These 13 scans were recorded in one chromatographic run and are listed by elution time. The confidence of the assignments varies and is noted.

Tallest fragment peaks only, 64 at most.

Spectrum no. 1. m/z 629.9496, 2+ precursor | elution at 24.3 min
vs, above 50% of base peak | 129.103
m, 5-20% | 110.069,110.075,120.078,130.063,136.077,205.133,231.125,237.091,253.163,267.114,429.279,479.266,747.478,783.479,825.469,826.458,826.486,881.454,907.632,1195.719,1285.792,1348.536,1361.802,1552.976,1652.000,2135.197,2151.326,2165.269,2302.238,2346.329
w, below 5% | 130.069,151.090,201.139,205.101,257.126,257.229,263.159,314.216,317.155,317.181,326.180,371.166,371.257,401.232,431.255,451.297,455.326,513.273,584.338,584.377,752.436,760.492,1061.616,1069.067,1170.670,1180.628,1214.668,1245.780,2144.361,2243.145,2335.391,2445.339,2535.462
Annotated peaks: nothing assigned
Peptide: none found

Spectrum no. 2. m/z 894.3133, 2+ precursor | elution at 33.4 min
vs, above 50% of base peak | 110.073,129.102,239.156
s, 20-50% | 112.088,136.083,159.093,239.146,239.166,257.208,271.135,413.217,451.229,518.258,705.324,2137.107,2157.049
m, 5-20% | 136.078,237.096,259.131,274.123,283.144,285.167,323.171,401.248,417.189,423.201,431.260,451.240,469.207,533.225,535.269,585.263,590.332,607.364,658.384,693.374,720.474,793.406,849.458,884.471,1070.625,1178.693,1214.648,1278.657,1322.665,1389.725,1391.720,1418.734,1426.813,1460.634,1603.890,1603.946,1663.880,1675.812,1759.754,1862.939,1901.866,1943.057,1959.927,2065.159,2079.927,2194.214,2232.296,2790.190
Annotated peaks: nothing assigned
Peptide: no confident match

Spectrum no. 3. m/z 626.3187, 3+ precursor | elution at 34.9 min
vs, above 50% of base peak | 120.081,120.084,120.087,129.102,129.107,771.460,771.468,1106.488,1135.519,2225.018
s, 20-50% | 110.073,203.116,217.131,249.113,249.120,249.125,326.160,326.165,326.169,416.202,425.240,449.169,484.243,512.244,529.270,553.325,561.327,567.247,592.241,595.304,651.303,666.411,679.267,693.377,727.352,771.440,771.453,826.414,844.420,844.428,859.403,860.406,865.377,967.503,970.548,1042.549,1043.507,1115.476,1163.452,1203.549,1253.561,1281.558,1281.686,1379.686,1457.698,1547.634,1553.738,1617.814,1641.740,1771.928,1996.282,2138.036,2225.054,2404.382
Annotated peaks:
y5 561.327
y7 771.460
b5 529.270
b8 844.420
b10 1106.488
b11 1203.549
b16 1771.928
b5-NH3 512.244
b7-H2O 727.352
b8-H2O 826.414
imm. F 120.081
Peptide: GPFNIESVM(ox)DPIDVKIS, probability 90%
Bond coverage: 6 of 16
Order not shown by the fragments: G1-I5, E6-V8, M9-D10, D13-I16

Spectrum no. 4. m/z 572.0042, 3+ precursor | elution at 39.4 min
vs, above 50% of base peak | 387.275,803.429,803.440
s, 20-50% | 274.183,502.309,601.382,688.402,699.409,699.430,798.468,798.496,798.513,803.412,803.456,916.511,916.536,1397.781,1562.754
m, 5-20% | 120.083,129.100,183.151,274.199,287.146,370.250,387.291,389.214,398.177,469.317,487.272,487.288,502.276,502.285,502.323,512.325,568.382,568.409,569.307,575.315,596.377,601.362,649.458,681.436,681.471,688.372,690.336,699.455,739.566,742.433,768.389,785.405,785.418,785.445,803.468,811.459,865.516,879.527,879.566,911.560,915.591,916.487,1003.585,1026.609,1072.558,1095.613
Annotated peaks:
y3 387.275
y5 601.362
y6 688.402
y7 803.429
y8 916.511
y14++ 742.433
b7 699.430
b8 798.496
b9 911.560
b10 1026.609
y3-NH3 370.250
y7-H2O 785.418
b11-H2O 1095.613
Peptide: VMKVLAGVLDSVDVRL, probability 90%
Bond coverage: 7 of 15
Order not shown by the fragments: V1-M2, K3-G7, V12-D13, V14-L16

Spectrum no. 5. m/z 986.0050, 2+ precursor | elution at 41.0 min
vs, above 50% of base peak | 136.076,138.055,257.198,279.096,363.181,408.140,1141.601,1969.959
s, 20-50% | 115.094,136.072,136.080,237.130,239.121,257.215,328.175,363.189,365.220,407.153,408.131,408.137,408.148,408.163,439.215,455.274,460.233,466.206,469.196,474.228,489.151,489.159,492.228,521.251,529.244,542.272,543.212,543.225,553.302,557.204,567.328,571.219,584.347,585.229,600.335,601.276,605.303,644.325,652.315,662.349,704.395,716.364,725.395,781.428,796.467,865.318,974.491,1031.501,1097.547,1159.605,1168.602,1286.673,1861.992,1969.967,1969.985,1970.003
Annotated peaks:
y3 363.189
y4 492.228
y5 605.303
y6 704.395
y10 1159.605
b2 279.096
b3 408.140
y4-H2O 474.228
y10-H2O 1141.601
imm. Y 136.076
Peptide: YDEYLKQVIDVLETDK, probability 90%
Bond coverage: 7 of 15
Order not shown by the fragments: Y1-D2, Y4-K6, Q7-D10, T14-K16

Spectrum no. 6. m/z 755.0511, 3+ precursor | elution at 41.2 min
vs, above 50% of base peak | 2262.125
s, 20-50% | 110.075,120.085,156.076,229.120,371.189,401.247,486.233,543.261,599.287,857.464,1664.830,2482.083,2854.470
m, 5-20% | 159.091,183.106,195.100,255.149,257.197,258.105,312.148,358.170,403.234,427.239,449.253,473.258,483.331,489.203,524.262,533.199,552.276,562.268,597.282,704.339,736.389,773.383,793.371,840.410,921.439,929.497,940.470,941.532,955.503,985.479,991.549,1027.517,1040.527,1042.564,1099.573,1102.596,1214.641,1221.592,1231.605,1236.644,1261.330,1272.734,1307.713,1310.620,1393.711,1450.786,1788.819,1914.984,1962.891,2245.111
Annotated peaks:
y1 156.076
y2 255.149
y9 940.470
y10 1027.517
y12 1221.592
y16 1664.830
b2 229.120
b9 1042.564
b10 1099.573
b11 1236.644
y7-H2O 736.389
Peptide: DLEQLAKMLGHSADETIGVVH, probability 90%
Bond coverage: 8 of 20
Order not shown by the fragments: D1-L2, E3-L5, A6-L9, A13-V19

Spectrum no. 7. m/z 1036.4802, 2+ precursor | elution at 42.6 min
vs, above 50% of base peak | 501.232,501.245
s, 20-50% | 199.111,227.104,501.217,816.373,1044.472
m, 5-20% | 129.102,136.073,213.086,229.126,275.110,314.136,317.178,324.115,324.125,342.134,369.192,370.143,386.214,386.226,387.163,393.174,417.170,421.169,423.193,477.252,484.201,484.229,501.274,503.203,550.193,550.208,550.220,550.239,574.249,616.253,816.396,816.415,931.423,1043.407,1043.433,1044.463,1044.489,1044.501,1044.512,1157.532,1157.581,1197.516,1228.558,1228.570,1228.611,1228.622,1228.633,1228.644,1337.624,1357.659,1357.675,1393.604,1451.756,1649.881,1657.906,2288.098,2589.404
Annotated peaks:
y4 501.245
y7 816.396
y8 931.423
y9 1044.501
y10 1157.581
y11 1228.622
y12 1357.659
b2 227.104
b3 342.134
y3-NH3 387.163
b3-H2O 324.115
b4-H2O 421.169
b5-H2O 550.220
a2 199.111
a3 314.136
Peptide: EPDPEFEAILDTVDPNRD, probability 99%
Bond coverage: 9 of 17
Order not shown by the fragments: E1-P2, P4-F6, T12-D14, P15-D18

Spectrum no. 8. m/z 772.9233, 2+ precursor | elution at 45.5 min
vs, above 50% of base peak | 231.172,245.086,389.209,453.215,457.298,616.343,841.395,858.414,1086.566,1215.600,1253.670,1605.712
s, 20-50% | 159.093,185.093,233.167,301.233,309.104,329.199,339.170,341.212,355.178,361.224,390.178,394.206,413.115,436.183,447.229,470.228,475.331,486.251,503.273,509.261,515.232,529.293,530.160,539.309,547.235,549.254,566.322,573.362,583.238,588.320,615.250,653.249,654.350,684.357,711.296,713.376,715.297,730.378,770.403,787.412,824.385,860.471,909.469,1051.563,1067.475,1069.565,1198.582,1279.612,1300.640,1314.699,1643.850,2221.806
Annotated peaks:
y2 231.172
b5 616.343
b6 730.378
b7 787.412
b10 1086.566
b11 1215.600
b11-NH3 1198.582
a2 233.167
a3 361.224
Peptide: IFQNLNGALDEVVL, probability 90%
Bond coverage: 6 of 13
Order not shown by the fragments: I1-L5, A8-D10, V13-L14

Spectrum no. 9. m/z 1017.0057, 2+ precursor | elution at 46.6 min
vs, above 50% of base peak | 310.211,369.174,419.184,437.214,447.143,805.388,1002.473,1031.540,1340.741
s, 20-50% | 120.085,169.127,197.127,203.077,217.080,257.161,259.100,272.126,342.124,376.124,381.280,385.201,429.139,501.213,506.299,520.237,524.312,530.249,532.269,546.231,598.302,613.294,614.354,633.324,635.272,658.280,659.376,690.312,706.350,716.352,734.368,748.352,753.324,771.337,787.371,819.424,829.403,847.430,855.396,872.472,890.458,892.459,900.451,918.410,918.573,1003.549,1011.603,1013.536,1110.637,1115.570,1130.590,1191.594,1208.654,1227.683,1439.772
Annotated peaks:
y9 1002.473
b4 385.201
b5 532.269
b6 633.324
b7 748.352
b8 847.430
b10 1031.540
b12 1227.683
b13 1340.741
b8-H2O 829.403
b9-H2O 900.451
b10-H2O 1013.536
a8 819.424
a10 1003.549
int(PSS) 272.126
int(LPV) 310.211
int(PSSFT) 520.237
Peptide: IPSSFTDVALPVLVDSDEE, probability 90%
Bond coverage: 8 of 18
Order not shown by the fragments: I1-S4, A9-L10, P11-V12, V14-E19

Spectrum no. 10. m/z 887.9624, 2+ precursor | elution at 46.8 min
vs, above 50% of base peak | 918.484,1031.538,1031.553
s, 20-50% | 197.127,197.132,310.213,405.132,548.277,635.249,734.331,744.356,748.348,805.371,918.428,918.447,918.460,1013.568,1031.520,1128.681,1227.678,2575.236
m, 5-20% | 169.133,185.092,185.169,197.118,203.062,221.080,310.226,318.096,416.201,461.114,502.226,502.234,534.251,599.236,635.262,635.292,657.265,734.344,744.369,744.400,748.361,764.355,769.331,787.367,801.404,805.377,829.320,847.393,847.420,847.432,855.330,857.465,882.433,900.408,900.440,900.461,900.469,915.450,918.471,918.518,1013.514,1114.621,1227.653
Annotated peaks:
y2 221.080
y7 744.369
y8 857.465
b7 748.348
b8 847.420
b9 918.460
b10 1031.538
b12 1227.653
y3-H2O 318.096
b9-H2O 900.440
b10-H2O 1013.514
int(LPV) 310.213
int(PSSFTD) 635.262
Peptide: IPSSFTDVALPVLVDSD, probability 90%
Bond coverage: 6 of 16
Order not shown by the fragments: I1-D7, P11-V12, L13-D15, S16-D17

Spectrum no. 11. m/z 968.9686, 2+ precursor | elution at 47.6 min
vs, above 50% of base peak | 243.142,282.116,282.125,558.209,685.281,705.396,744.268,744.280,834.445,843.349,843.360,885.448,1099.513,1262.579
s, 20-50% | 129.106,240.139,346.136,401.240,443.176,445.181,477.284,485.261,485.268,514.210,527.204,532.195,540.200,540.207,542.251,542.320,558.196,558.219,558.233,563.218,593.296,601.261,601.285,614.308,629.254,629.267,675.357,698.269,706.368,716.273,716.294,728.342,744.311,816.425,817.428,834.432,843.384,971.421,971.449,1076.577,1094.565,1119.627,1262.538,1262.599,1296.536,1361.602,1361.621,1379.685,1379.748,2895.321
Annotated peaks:
y6 675.357
y9 1094.565
y11 1379.748
b5 558.209
b6 744.280
b7 843.349
b8 971.421
b9 1099.513
b10 1262.579
b11 1361.621
y9-H2O 1076.577
b5-H2O 540.200
a6 716.294
int(PSEE) 443.176
Peptide: DPSEEWVQKYVSDLEL, probability 90%
Bond coverage: 7 of 15
Order not shown by the fragments: D1-E5, S12-L16

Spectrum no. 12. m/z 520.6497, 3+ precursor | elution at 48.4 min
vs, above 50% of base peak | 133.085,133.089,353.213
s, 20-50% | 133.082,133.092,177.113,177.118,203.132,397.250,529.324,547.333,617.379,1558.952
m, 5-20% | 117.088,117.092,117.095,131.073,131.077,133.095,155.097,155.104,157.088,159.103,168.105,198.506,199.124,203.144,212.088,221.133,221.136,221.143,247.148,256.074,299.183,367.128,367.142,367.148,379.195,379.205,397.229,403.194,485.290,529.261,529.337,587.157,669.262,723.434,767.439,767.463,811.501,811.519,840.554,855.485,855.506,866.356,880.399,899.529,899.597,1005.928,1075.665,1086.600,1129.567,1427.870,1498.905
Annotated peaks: nothing assigned
Peptide: unassigned

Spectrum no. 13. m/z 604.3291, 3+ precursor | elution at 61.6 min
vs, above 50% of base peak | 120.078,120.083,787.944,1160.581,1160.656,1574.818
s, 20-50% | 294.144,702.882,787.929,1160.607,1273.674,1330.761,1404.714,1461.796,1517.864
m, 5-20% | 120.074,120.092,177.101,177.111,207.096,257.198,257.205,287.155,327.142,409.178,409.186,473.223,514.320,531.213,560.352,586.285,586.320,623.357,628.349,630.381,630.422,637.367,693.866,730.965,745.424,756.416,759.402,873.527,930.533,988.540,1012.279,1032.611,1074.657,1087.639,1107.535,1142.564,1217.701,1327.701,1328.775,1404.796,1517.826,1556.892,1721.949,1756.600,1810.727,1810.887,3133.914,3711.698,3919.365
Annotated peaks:
y3 294.144
b10 1160.607
b11++ 637.367
b12++ 702.882
b13 1517.826
b14++ 787.929
b15 1721.949
b2-NH3 287.155
b4-NH3 514.320
b11-H2O++ 628.349
b12-H2O++ 693.866
imm. F 120.083
Peptide: FRKVVWGTADIMIGFA, probability 90%
Bond coverage: 6 of 15
Order not shown by the fragments: F1-D10

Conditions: Species sampled: Homo sapiens. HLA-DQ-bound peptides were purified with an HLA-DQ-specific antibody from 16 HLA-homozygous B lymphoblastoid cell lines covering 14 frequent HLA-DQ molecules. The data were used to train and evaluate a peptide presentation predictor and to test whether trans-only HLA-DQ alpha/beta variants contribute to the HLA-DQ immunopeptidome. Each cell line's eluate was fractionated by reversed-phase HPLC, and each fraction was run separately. Conditions of this sample: run type: fraction series; strain: IHW09063; material: HLA-homozygous B lymphoblastoid cells; medium: RPMI with 15% fetal bovine serum and sodium pyruvate; extract: HLA-DQ-bound peptides (SPVL3 antibody affinity eluate); fraction: RP-HPLC fraction 26. Peptides analyzed as is, no protease digest. Mass spectrometer used: TripleTOF 5600.